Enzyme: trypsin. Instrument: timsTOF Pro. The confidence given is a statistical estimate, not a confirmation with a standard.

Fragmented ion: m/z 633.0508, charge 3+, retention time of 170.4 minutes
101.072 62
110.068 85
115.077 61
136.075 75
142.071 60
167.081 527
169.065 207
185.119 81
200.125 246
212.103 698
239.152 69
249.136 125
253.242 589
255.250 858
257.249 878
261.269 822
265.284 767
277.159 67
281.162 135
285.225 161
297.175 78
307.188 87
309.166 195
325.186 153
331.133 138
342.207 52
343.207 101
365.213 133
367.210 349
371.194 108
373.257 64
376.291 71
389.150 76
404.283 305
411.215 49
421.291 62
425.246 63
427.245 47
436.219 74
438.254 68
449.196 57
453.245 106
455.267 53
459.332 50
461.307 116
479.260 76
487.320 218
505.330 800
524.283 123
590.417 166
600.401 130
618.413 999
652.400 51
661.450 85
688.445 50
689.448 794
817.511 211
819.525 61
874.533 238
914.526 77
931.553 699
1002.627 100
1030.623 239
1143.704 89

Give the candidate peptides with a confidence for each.
(+304.21)-VTIAQGGVLPNIQAVL - 0.99

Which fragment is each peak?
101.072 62 immonium Q
110.068 85 ?
115.077 61 ?
136.075 75 ?
142.071 60 ?
167.081 527 ?
169.065 207 ?
185.119 81 ?
200.125 246 ?
212.103 698 ?
239.152 69 ?
249.136 125 ?
253.242 589 ?
255.250 858 ?
257.249 878 ?
261.269 822 ?
265.284 767 ?
277.159 67 ?
281.162 135 ?
285.225 161 ?
297.175 78 ?
307.188 87 ?
309.166 195 ?
325.186 153 int. LPN
331.133 138 ?
342.207 52 ?
343.207 101 ?
365.213 133 ?
367.210 349 ?
371.194 108 ?
373.257 64 ?
376.291 71 a1
389.150 76 ?
404.283 305 b1
411.215 49 ?
421.291 62 ?
425.246 63 ?
427.245 47 ?
436.219 74 ?
438.254 68 ?
449.196 57 ?
453.245 106 int. PNIQ
455.267 53 ?
459.332 50 ?
461.307 116 ?
479.260 76 ?
487.320 218 b2-H2O
505.330 800 b2
524.283 123 int. PNIQA
590.417 166 a3
600.401 130 b3-H2O
618.413 999 b3
652.400 51 ?
661.450 85 ?
688.445 50 ?
689.448 794 b4
817.511 211 b5
819.525 61 ?
874.533 238 b6
914.526 77 b7-NH3
931.553 699 b7
1002.627 100 a8
1030.623 239 b8
1143.704 89 b9

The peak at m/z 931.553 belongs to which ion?
Identity of m/z 931.553: b7 - the first 7 residues (VTIAQGG), charge 1+.

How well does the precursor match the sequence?
The theoretical value, m/z 633.0529, yields a relative error of -3.3 ppm.

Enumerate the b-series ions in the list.
b1, b2, b3, b4, b5, b6, b7, b8 and b9.

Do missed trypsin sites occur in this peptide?
It has none.